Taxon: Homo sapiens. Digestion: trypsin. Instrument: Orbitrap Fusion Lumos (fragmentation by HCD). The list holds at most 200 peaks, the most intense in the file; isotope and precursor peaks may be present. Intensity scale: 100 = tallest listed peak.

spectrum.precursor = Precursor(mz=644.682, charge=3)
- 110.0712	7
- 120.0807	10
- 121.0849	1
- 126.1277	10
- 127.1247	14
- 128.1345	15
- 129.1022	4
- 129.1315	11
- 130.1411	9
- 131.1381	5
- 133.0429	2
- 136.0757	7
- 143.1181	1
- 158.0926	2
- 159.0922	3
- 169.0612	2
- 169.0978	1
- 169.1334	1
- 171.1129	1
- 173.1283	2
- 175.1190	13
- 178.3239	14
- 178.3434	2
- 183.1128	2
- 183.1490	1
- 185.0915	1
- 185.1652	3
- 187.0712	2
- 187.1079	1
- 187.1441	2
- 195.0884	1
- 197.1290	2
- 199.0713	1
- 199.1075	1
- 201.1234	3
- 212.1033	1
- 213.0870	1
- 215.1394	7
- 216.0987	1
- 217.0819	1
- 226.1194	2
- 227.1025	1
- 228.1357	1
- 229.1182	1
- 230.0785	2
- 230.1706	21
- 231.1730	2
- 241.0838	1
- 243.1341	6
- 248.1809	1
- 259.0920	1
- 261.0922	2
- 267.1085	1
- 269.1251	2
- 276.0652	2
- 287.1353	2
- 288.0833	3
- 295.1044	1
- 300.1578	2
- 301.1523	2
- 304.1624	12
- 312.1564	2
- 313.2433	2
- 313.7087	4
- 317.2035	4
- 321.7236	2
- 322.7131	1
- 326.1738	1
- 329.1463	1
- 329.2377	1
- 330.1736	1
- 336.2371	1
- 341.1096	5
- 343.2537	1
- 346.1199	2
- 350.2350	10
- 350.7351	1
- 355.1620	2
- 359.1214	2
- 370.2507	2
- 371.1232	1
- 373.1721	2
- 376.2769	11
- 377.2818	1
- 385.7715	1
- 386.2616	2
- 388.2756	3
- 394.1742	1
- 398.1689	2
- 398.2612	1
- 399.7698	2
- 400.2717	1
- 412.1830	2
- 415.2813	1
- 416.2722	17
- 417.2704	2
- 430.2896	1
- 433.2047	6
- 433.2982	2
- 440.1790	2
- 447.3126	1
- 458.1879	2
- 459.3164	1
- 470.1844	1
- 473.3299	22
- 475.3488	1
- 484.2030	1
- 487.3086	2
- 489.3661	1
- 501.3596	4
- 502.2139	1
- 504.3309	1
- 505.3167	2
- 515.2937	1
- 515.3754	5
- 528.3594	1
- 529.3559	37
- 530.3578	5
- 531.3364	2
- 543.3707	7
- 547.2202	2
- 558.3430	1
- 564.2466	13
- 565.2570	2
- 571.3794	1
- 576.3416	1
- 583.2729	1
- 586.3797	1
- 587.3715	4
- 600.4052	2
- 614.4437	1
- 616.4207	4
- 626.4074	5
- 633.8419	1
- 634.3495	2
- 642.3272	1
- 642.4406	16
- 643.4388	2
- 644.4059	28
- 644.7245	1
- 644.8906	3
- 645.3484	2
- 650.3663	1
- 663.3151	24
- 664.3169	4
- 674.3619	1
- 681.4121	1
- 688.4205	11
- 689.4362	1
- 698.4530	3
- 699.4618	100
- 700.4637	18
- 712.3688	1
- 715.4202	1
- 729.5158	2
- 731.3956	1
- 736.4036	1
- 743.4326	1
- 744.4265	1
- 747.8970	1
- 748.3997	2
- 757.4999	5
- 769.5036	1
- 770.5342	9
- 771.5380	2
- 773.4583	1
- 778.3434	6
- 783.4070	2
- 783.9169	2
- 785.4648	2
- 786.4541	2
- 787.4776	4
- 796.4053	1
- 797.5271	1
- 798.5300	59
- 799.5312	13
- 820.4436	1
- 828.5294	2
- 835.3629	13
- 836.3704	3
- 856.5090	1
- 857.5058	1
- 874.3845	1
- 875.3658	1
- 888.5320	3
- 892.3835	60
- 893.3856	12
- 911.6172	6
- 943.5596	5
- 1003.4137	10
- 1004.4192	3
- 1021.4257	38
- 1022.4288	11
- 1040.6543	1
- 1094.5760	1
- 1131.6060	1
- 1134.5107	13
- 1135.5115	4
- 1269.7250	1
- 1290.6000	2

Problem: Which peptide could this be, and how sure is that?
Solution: [TMT6plex]-SVIIGVIEGGDVMEER, 99%

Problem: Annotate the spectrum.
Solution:
b(5) 699.46
y(8) 892.38
b(6) 798.53
y(9) 1021.43
b(3) 529.36
y(5) 663.32
tag ion 230.17
b(5) M+1 700.46
b(2) 416.27
b(4) 642.44
reporter ion 128.13
reporter ion 127.12
y(1) 175.12
b(6) M+1 799.53
y(7) 835.36
y(10) 1134.51
y(4) 564.25
y(8) M+1 893.39
y(2) 304.16
reporter ion 129.13
y(9) M+1 1022.43
y(9)-H2O 1003.41
reporter ion 126.13
a(6) 770.53
reporter ion 130.14
internal IE-CO 215.14
y(6) 778.34
internal IE 243.13
b(7) 911.62
y(3) 433.20
reporter ion 131.14
b(3) M+1 530.36
y(5) M+1 664.32
b(1) 317.20
y(10) M+1 1135.51
a(3) 501.36
y(7) M+1 836.37
y(9)-H2O M+1 1004.42
a(2) 388.28
internal IEG 300.16
a(6) M+1 771.54
y(1)-NH3 158.09
tag ion M+1 231.17
internal EGGD 359.12
y(4)-NH3 547.22
b(4) M+1 643.44
y(2)-NH3 287.14
y(12) 1290.60
internal GGD 230.08
internal EG-H2O 169.06
internal EG 187.07
internal ME 261.09
b(11) 1269.73
a(4) 614.44
b(8) 1040.65
internal IG 171.11
y(9)-H2O++ 502.21
y(8)-NH3 875.37
internal GGDV 329.15
b(2)-H2O 398.26
internal EE-H2O 241.08
internal EE 259.09
internal IG-CO 143.12